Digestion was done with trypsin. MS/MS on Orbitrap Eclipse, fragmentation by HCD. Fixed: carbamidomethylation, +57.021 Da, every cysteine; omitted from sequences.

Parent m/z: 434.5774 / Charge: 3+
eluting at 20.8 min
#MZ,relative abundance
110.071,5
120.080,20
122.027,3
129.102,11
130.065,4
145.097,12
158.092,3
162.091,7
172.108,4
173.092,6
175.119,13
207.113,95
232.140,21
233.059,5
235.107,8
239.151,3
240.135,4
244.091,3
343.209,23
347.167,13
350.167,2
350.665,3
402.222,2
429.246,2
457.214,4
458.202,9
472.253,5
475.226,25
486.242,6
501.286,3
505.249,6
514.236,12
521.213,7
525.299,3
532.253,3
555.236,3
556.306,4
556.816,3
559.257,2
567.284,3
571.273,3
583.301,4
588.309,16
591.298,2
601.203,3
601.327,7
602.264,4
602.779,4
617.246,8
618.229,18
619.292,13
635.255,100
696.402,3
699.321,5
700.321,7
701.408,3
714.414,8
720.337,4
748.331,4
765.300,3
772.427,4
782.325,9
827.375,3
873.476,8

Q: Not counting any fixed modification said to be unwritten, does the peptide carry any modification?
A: Modifications to report: none.

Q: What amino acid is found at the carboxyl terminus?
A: Arginine (R).

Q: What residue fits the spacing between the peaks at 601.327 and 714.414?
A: Observed 113.087, residue mass 113.084, matched to leucine or isoleucine (L/I).

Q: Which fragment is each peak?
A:
145.097  a2
158.092  y1-NH3
173.092  b2
175.119  y1
232.140  y2
347.167  y3
429.246  b4
457.214  y4-H2O
458.202  y4-NH3
475.226  y4
501.286  y9++
588.309  y5
601.327  b6
696.402  b7-H2O
714.414  b7
772.427  y7
873.476  y8

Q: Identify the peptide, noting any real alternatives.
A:
#1 TAQKTALLQDGR (confidence 0.99)
Probably co-isolated: SPRGWDQEPAR/3 at m/z 433.55, with y3 343.209, y4 472.253, b6 699.321, b7 827.375